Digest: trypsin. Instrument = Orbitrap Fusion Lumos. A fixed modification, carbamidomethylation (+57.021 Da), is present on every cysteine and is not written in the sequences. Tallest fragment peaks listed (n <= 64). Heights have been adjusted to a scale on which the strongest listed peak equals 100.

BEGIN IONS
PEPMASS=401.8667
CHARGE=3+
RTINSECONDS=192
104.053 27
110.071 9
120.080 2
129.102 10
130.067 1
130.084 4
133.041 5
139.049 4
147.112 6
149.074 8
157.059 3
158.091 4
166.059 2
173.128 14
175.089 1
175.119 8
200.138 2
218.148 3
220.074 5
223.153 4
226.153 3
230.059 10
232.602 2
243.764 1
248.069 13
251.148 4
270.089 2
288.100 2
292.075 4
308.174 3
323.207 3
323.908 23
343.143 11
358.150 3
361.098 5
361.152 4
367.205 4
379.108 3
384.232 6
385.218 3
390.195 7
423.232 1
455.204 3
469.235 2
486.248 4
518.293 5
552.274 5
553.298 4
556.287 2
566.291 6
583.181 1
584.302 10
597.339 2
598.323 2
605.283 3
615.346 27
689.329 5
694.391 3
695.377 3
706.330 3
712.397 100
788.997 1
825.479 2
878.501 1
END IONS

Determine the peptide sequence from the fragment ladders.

From precursor m/z 401.8667 and charge 3+, the neutral mass comes to 1202.578 Da.

y series (read from the C-terminus; start 19.018, water plus a proton):
y1 147.112: +128.094 = K
y3 390.195: +243.083 = a gap that fits D + Q, or E + N, or G + W (order open)
y4 518.293: +128.098 = K
y5 615.346: +97.053 = P
y6 712.397: +97.051 = P
y7 825.479: +113.082 = L/I
Difference between MH+ and the last y ion: 378.11 = a gap (residues unknown)

In the b series, reading runs from the N-terminus and begins at a proton (1.007):
b2 292.075: +291.068 = a gap that fits C(+57.02) + M (order open)
b3 379.108: +87.033 = S

The steps fix {291.068}SLPPK{243.083}K, where a mass stands for residues that they leave open. Mass does not tell L from I, so L stands for either.

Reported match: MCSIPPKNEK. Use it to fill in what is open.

MC[Carbamidomethyl] accounts for the 291.068 gap (calc. 291.071).
NE accounts for the 243.083 gap (calc. 243.086).
Peptide mass: 1202.579 Da (calculated).

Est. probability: 99%
Peaks accounted for: 104.053 [M immonium]; 129.102 [y1-H2O]; 130.067 [y2-NH3²⁺]; 130.084 [y1-NH3]; 133.041 [C(cam) immonium]; 147.112 [y1]; 220.074 [internal-CS-CO]; 226.153 [internal-PK]; 230.059 [internal-CS-H2O]; 248.069 [internal-CS]; 292.075 [b2]; 308.174 [y5²⁺]; 323.207 [internal-PPK]; 343.143 [internal-CSI-H2O]; 361.098 [b3-H2O]; 361.152 [internal-CSI]; 379.108 [b3]; 390.195 [y3]; 469.235 [internal-PKNE]; 518.293 [y4]; 566.291 [internal-PPKNE]; 597.339 [y5-H2O]; 598.323 [y5-NH3]; 615.346 [y5]; 694.391 [y6-H2O]; 695.377 [y6-NH3]; 712.397 [y6]; 825.479 [y7]